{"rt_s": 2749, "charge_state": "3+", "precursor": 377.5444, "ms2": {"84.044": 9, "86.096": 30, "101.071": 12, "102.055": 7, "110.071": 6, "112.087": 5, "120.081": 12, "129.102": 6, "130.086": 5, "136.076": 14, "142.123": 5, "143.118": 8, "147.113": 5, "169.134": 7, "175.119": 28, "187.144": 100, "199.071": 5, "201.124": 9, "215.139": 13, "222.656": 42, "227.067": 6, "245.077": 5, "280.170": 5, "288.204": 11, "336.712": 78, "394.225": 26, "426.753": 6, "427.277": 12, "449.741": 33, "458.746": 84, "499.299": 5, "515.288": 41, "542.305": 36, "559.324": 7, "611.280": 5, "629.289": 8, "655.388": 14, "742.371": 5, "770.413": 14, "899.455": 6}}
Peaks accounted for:
187.144,a2
458.746,y7^2+
336.712,y5^2+
222.656,y3^2+
515.288,y8^2+
542.305,y4-NH3
449.741,y7-H2O^2+
86.096,L/I immonium
175.119,y1
394.225,y6^2+
655.388,y5-NH3
770.413,y6-NH3
215.139,b2
427.277,y3-NH3
288.204,y2
84.044,E-H2O immonium
102.055,E immonium
899.455,y7-NH3
227.067,int ED-H2O
245.077,int ED
280.170,y4^2+
112.087,R-NH3 immonium
Peptide: TLEDLDRLR
Confidence: 0.99
Modified residues: none
Chemical formula: C47H83N15O17
Matched intensity: 82%
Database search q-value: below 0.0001
Species: Toxoplasma gondii
Measured neutral mass: 1129.611 Da

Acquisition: Source organism: Toxoplasma gondii ME49. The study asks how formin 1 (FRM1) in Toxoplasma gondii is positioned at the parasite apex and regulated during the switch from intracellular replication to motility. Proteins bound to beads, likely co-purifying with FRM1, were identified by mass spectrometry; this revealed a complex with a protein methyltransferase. Sample conditions: strain: ME49; extract: in-gel tryptic digest. The digest was prepared with trypsin. Measurements were performed with Orbitrap Eclipse as the instrument.